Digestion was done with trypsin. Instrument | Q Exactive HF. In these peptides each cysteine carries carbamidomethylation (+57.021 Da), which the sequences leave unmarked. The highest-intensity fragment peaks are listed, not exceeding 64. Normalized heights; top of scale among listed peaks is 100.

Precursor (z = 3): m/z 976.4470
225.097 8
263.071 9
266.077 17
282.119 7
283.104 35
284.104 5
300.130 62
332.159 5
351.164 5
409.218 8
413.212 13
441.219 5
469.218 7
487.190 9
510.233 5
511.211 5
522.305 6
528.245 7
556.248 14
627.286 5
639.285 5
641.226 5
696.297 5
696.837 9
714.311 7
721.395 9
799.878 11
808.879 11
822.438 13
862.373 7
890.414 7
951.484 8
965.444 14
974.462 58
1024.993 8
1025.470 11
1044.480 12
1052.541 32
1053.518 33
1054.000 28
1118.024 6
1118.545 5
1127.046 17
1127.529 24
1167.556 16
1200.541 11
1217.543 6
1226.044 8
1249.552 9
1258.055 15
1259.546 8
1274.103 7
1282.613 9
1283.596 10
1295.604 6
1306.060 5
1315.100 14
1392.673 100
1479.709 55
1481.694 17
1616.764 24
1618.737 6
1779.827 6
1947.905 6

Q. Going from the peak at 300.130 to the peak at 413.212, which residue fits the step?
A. Gap of 113.082 observed, consistent with residue mass 113.084 for leucine or isoleucine (L/I).

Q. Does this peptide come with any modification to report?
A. Modified: yes (oxidation on M6).

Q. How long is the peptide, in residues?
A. 26 residues.

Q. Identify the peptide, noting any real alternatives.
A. NGQLDM(+15.99)FGTPAYHSPQDTETAQLAYR (prob. 99%)

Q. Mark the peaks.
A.
m/z 1392.673: y(12)
m/z 300.130: b(3)
m/z 974.462: y(17)^2+
m/z 1479.709: y(13)
m/z 283.104: b(3)-NH3
m/z 1053.518: y(19)^2+
m/z 1052.541: y(9)
m/z 1616.764: y(14)
m/z 1127.046: y(20)^2+
m/z 1167.556: y(10)
m/z 1258.055: y(22)^2+
m/z 556.248: internal PAYHS
m/z 965.444: y(17)-H2O^2+
m/z 822.438: y(7)
m/z 413.212: b(4)
m/z 1044.480: y(19)-H2O^2+
m/z 1200.541: y(21)^2+
m/z 808.879: y(14)^2+
m/z 799.878: y(14)-H2O^2+
m/z 696.837: y(12)^2+
m/z 721.395: y(6)
m/z 1249.552: y(22)-NH3^2+
m/z 951.484: y(8)
m/z 225.097: internal HS
m/z 1024.993: y(18)^2+
m/z 409.218: y(3)
m/z 890.414: y(15)^2+
m/z 282.119: b(3)-H2O
m/z 469.218: internal PAYH
m/z 528.245: b(5)
m/z 1947.905: y(17)
m/z 1118.024: y(20)-H2O^2+
m/z 1295.604: y(11)
m/z 1779.827: y(15)
m/z 522.305: y(4)
m/z 510.233: b(5)-H2O
m/z 511.211: b(5)-NH3
m/z 332.159: internal PAY

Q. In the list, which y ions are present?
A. y3, y4, y6, y7, y8, y9, y10, y11, y12, y13, y14, y15, y17, y18, y19, y20, y21 and y22.